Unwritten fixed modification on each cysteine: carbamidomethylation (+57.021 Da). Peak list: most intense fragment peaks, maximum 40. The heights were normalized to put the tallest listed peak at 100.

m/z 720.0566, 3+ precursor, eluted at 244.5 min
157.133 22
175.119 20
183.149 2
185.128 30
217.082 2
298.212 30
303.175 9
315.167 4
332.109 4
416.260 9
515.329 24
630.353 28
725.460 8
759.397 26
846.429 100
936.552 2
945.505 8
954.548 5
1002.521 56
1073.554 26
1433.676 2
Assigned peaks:
- 157.133: a2
- 175.119: y1
- 185.128: b2
- 217.082: SE internal
- 298.212: b3
- 303.175: y2
- 315.167: ISN internal
- 332.109: SED internal
- 416.260: y3
- 515.329: y4
- 630.353: y5
- 725.460: b7
- 759.397: y6
- 846.429: y7
- 936.552: b10-H2O
- 945.505: y8
- 954.548: b10
- 1002.521: y9
- 1073.554: y10
What it could be: {"ALLISNIAGTMAGVSEDVIQR": "99%"}
Modifications: none
Elemental formula: C92H160N26O31S
Calculated monoisotopic mass: 2157.1464 Da
Explained intensity: 99%
From protein: Catalase (katA, Q88QK9)
Protein's organism: Pseudomonas putida

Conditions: Source organism: Pseudomonas putida KT2440. The sample: strain: PaW85 (KT2440 isogenic); material: whole cells; genotype: truA deletion; medium: M9 glucose + casamino acids; time: mid-log phase. Peptides were generated by digestion with trypsin. Acquisition was done on LTQ Orbitrap XL.